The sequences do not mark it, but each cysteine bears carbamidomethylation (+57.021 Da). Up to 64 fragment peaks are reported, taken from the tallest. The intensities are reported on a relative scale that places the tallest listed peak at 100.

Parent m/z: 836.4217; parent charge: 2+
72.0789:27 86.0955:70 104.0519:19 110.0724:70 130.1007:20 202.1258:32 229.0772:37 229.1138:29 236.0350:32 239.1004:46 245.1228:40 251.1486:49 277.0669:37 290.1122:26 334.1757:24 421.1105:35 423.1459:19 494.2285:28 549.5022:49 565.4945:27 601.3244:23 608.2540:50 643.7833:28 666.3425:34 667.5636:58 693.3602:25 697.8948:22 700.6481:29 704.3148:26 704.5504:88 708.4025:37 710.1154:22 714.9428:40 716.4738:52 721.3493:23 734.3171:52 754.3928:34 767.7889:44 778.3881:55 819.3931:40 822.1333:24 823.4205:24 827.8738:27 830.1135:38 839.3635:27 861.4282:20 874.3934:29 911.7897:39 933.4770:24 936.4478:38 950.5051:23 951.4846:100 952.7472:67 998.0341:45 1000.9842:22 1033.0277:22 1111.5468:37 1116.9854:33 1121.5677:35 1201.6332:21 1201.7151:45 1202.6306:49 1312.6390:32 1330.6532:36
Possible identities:
  (+27.99)-EAIEHLGADSFLVSR, probability 25%
  anything else, probability 75%
What each peak is:
72.08 → V immonium
86.10 → L/I immonium
110.07 → H immonium
245.12 → y2-NH3
601.32 → y11²⁺
708.40 → y6
721.35 → b6
778.39 → b7
823.42 → y7
933.48 → y9-H2O
951.48 → y9
1201.63 → y11
1312.64 → y12-H2O
1330.65 → y12

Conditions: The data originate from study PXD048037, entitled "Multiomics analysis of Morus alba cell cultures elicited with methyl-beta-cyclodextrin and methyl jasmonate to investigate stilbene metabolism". The sample was prepared from Morus alba. Experimental condition: material: suspension culture cells; extract: total protein, phenol extraction, tryptic digest; time: 72 h. The protease here was trypsin. These are CID spectra acquired on 6550 iFunnel Q-TOF LC/MS.